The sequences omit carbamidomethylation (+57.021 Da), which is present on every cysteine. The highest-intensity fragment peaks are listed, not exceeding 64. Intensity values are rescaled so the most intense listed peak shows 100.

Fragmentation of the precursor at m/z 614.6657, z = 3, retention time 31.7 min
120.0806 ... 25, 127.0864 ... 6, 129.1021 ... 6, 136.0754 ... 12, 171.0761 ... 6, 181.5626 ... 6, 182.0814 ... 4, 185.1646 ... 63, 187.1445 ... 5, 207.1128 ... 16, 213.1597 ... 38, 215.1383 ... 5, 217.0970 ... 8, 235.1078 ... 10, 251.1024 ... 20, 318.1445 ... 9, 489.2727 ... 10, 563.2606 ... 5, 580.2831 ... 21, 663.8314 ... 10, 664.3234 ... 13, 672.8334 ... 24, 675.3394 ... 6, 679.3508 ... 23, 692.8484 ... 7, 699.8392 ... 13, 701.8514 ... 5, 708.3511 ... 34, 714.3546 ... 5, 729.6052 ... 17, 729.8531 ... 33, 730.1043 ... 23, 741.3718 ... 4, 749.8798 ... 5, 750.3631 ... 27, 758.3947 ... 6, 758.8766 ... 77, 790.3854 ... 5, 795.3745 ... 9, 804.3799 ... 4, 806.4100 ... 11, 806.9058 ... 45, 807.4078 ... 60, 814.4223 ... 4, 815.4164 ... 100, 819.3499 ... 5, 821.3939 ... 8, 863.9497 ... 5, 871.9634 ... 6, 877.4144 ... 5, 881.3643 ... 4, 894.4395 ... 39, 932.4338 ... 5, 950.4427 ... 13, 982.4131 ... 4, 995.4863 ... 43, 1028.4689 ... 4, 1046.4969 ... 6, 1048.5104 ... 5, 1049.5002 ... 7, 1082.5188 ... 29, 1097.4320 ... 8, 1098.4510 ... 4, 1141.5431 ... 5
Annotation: 489.2727 [y4] | 675.3394 [y6] | 804.3799 [y7] | 932.4338 [y8] | 672.8334 [y12^2+] | 708.3511 [y13^2+] | 758.8766 [y14^2+] | 815.4164 [y15^2+] | 871.9634 [y16^2+] | 213.1597 [b2] | 663.8314 [y12-H2O^2+] | 664.3234 [y12-NH3^2+] | 699.8392 [y13-NH3^2+] | 749.8798 [y14-H2O^2+] | 750.3631 [y14-NH3^2+] | 806.4100 [y15-H2O^2+] | 806.9058 [y15-NH3^2+] | 185.1646 [a2] | 187.1445 [internal IT-CO] | 215.1383 [internal IT] | 807.4078 [y15-NH3^2+ M+1]
Rank 1: VIITAGARQQEGESRLN (very high, 99%)
Mods: none | Calculated mass: 1840.9755 Da | Error: -0.1 ppm | Matched intensity: 53% | Bond coverage: 9 of 16 | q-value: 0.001 | Source protein: L-lactate dehydrogenase A chain (LDHA, P00338) | Location: 92-108 | Specificity: one end was not made by the enzyme | Order not fixed by the main ion series: G6-Q9, G12-E13, S14-N17

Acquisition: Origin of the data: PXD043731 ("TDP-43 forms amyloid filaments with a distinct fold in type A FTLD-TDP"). Organism of origin: Homo sapiens. Digestion of the proteins employed chymotrypsin. Note that the data were acquired on Orbitrap Eclipse with HCD fragmentation.